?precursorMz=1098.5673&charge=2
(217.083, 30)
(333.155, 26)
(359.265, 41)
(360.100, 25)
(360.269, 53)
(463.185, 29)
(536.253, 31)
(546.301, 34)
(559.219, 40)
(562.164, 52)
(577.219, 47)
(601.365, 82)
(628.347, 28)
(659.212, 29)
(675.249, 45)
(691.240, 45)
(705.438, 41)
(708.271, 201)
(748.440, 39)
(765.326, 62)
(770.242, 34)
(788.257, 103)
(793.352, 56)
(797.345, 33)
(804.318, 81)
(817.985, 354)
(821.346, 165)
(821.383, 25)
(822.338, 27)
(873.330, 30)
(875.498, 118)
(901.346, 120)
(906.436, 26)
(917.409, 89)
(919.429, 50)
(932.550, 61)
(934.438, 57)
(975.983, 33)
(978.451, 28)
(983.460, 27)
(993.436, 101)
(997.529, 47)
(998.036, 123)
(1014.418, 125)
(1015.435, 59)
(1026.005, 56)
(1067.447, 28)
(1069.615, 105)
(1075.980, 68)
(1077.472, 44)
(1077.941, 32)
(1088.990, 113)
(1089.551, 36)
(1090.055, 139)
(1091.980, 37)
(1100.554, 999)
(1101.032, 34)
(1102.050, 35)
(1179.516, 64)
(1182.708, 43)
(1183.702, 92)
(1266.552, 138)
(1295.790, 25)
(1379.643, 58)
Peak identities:
ion	m/z
y3 +IVK	359.27
y5 +NQ	601.37
y6 +F	748.44
y8 +IA	932.55
y9 +H	1069.62
y10 +L	1182.71
y11 +I	1295.79
y14 2+ +PEL	817.99
y15 2+ +D	875.50
y17 2+ +ED	997.53
b5	562.16
b6 +P	659.21
b7 +E	788.26
b8 +L	901.35
b9 +I	1014.42
b16 2+	919.43
b17 2+ +I	975.98
b7-H2O	770.24
precursor-H2O 2+	1089.55
precursor-NH3 2+	1090.06
internal-AFN	333.16
internal-DED	360.10
Candidate: SDEDDPELILHIAFNQIVK (prob. 0.99)
Mass error: +4.1 ppm
Cleavages seen: 13 of 18
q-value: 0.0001
Observed mass: 2195.120 Da

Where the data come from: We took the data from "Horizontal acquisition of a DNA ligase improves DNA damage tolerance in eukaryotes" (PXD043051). The sample was taken from Adineta vaga. Sample conditions: material: whole animal soluble protein extract. Peptides were produced with trypsin as the protease. Note that the instrument was timsTOF Pro.